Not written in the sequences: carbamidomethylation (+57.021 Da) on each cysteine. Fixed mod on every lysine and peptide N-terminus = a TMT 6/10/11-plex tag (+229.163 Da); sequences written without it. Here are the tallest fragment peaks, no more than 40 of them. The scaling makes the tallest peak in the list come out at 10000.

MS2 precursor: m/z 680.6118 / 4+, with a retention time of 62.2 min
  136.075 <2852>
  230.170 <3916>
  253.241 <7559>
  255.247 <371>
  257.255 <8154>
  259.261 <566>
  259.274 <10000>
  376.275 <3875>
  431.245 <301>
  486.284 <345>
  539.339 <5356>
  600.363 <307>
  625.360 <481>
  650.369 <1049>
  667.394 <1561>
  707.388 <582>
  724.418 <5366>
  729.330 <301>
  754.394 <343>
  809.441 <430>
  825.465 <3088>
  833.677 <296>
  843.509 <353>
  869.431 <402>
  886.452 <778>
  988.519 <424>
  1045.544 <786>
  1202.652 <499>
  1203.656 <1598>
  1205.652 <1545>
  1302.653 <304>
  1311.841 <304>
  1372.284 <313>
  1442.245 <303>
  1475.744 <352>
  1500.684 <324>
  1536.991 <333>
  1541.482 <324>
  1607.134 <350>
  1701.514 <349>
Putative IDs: {"GAAGREDKSENTGYTGQYK": 0.99}
Formula: C108[13C]12H190N29[15N]3O39 | Theoretical neutral mass: 2718.4182 Da | Mass error: -0.0 ppm | Explained intensity: 47% | Backbone bonds with an ion: 9 of 18 | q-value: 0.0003 | From protein: Tubulin polymerization-promoting protein family member 3 (MGAL_10B070910, A0A8B6EIH5) | Taxon: Mytilus galloprovincialis
Assignments:
mz,ion
376.275,y1
539.339,y2
667.394,y3
724.418,y4
825.465,y5
988.519,y6
1045.544,y7
486.284,b4
886.452,b7
650.369,y3-NH3
707.388,y4-NH3
625.360,b5-NH3
754.394,b6-NH3
869.431,b7-NH3
136.075,immonium Y
230.170,tag ion

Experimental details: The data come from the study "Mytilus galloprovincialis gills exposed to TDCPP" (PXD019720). The sample material stems from Mytilus galloprovincialis. Sample details: run type: fraction series; material: gills; mixed conditions: control, solvent control (acetone) and TDCPP 10 µg/L at 7 and 28 days; extract: high pH reversed-phase peptide fraction; fraction: fraction 4. The enzyme used for digestion was trypsin. Note that the instrument was LTQ Orbitrap Elite.